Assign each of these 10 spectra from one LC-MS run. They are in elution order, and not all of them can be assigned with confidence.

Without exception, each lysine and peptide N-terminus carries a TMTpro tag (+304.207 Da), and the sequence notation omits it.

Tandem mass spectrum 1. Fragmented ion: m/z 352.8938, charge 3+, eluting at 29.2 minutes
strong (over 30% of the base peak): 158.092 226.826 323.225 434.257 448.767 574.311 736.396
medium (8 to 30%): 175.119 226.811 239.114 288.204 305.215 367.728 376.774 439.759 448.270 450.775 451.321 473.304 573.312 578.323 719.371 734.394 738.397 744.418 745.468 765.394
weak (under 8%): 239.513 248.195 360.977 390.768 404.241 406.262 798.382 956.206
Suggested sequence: no confident match
Observed mass: 1055.660 Da

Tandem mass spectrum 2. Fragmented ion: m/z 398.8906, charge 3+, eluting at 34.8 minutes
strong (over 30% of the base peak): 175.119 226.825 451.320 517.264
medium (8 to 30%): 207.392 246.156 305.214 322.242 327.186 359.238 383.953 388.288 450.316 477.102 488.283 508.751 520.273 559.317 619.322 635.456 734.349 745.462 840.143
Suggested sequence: RDMEIAR
Est. probability: 99%
Could also be: -
Chemical formula: C43[13C]7H88N14[15N]2O15S
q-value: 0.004
Observed mass: 1193.650 Da
Identified fragments: 175.119: y1; 305.214: intact tag; 559.317: b2-17; 619.322: y5; 359.238: y3; 734.349: y6; 488.283: y4; 246.156: y2

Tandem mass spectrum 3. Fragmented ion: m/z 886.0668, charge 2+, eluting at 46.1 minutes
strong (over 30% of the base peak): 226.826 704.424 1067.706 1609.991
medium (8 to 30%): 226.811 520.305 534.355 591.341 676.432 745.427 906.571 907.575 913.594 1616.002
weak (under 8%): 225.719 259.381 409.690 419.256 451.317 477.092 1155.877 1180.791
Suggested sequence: NTAIPSKK
Est. probability: 85%
Could also be: -
Chemical formula: C61[13C]21H142N14[15N]6O21
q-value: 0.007
Observed mass: 1770.119 Da
Identified fragments: 1067.706: y4; 704.424: b4; 591.341: b3; 520.305: b2; 676.432: a4; 534.355: y4(2+); 1180.791: y5; 419.256: b1; 451.317: y1

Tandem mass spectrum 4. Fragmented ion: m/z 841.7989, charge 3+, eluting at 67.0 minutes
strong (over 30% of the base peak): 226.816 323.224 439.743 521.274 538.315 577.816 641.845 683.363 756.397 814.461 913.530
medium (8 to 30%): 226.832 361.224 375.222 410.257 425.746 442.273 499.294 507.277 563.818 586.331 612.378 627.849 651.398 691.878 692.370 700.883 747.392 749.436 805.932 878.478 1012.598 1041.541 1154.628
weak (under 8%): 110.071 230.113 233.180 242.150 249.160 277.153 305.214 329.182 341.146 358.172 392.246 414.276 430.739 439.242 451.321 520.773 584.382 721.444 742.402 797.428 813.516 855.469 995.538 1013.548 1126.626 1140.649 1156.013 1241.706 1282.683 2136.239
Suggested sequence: not identified
Observed mass: 2522.375 Da

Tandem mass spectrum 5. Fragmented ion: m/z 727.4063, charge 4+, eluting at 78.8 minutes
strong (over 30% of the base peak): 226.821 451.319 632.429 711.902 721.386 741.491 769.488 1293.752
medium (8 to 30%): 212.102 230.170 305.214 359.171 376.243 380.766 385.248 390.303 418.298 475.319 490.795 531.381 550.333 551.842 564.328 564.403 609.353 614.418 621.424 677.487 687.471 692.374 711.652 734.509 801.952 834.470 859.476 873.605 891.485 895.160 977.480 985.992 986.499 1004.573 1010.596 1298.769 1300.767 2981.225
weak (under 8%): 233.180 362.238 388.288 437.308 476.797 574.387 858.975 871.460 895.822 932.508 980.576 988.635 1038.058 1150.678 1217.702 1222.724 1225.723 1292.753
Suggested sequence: none found
Observed mass: 2905.596 Da
Seems to contain ions of: GLMDIGIK, 2+, precursor 727.95. Ions: 451.319: y1; 475.319: b2; 564.403: y2; 621.424: y3; 721.386: b4; 734.509: y4; 834.470: b5; 980.576: y6; 1004.573: b7

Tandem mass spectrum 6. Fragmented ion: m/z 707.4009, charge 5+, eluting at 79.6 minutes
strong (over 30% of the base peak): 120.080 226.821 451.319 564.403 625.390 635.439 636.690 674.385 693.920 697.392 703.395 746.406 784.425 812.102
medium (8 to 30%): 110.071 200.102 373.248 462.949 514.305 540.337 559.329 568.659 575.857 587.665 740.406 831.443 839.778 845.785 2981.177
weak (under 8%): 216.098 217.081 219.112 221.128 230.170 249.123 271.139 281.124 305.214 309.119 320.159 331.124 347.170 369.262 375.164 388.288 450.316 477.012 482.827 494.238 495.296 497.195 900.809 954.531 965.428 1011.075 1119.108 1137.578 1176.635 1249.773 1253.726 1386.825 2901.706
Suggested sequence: no reliable match
Observed mass: 3531.968 Da

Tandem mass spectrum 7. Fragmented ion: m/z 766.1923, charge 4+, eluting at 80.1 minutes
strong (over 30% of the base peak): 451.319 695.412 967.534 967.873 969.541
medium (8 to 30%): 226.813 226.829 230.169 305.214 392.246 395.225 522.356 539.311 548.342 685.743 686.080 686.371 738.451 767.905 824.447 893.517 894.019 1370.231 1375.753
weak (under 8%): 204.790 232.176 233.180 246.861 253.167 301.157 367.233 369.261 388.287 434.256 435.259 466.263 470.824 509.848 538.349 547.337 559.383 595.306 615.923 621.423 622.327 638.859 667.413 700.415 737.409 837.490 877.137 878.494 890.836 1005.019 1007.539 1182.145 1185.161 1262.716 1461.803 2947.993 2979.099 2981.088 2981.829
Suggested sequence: SFPIEELRPFASENSLGKK
Est. probability: 90%
Could also be: -
Chemical formula: C121[13C]21H228N28[15N]6O39
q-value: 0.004
Observed mass: 3060.740 Da
Identified fragments: 451.319: y1; 686.080: y13(3+) 13C; 894.019: y11(2+) 13C; 685.743: y13(3+); 539.311: b2; 305.214: intact tag; 893.517: y11(2+); 392.246: b1; 638.859: b8(2+); 1007.539: b6; 890.836: y18(3+); 470.824: y3(2+); 878.494: b5; 1005.019: b15(2+)

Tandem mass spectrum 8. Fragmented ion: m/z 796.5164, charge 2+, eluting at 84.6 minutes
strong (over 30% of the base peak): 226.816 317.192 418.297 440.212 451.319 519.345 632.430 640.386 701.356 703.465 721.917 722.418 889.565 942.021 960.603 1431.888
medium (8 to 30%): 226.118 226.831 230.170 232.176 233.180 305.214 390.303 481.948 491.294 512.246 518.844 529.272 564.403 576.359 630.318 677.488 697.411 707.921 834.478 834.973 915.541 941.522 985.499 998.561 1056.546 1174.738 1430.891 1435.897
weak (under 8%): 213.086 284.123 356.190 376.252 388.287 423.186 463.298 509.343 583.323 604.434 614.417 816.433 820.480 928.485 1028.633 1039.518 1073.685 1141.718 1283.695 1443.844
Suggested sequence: LTPEGLILK
Est. probability: 70%
Could also be: -
Observed mass: 1591.018 Da
Identified fragments: 451.319: y1; 418.297: b1; 519.345: b2; 305.214: intact tag; 564.403: y2; 915.541: b6; 390.303: a1; 677.488: y3; 1174.738: y8; 1141.718: b8; 1073.685: y7; 1028.633: b7

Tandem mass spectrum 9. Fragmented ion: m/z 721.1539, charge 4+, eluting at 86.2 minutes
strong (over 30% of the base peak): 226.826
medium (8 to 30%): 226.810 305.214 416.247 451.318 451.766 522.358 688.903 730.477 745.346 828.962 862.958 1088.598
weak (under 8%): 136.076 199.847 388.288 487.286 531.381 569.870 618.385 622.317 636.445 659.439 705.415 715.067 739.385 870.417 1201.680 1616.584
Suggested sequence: unknown
Observed mass: 2880.586 Da

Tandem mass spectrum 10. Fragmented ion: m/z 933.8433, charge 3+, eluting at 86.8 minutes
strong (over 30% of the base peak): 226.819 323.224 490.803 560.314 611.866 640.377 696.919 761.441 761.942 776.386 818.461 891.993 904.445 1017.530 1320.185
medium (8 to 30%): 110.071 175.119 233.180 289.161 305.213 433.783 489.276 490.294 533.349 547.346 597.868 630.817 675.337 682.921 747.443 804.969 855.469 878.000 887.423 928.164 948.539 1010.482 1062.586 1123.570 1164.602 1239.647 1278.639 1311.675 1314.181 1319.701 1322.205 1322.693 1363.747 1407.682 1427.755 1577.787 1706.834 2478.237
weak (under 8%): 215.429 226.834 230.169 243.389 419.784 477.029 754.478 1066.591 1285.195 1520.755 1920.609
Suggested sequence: no peptide assigned
Observed mass: 2798.508 Da

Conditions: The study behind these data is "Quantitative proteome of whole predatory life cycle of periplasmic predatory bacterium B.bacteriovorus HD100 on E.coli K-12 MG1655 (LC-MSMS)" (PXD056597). The biological material was derived from Bdellovibrio bacteriovorus HD100. Sample details: strain: HD100 and K-12 MG1655; material: cell pellet; genotype: wild type; medium: Ca/HEPES buffer. Proteolysis was carried out with trypsin. MS instrument: Orbitrap Fusion Lumos.